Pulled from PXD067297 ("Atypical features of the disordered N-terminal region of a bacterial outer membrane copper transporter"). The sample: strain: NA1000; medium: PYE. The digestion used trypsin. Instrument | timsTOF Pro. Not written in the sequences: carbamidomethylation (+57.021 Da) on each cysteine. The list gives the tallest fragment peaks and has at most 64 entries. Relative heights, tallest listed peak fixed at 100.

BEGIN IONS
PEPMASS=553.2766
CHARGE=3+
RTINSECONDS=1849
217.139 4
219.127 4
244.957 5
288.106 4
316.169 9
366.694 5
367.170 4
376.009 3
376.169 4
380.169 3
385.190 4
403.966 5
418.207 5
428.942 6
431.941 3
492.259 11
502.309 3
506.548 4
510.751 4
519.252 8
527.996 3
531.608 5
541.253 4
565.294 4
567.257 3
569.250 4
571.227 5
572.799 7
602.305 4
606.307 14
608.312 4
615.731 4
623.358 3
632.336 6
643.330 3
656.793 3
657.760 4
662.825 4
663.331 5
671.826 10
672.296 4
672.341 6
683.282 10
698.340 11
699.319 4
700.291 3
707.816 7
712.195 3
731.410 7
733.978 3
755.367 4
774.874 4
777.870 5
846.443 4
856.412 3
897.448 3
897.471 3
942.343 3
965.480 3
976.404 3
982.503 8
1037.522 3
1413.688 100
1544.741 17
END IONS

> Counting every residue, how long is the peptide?
Its length is 15 residues.

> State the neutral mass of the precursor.
From (m/z − 1.00728) × 3 we get 1656.808 Da.

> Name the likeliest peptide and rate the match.
LMAMSAAHNVLTNER
Probability: 99%

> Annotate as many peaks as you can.
418.207  y3
519.252  y4
632.336  y5
731.410  y6
982.503  y8
606.307  y11²⁺
671.826  y12²⁺
1413.688  y13
1544.741  y14
316.169  b3
965.480  y8-NH3
662.825  y12-H2O²⁺
698.340  y13-H2O²⁺
217.139  a2
367.170  internal SAAH
663.331  y12-H2O²⁺ iso1

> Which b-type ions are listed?
b3.

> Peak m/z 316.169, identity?
m/z 316.169 is b3: the first 3 residues (LMA), charge 1+.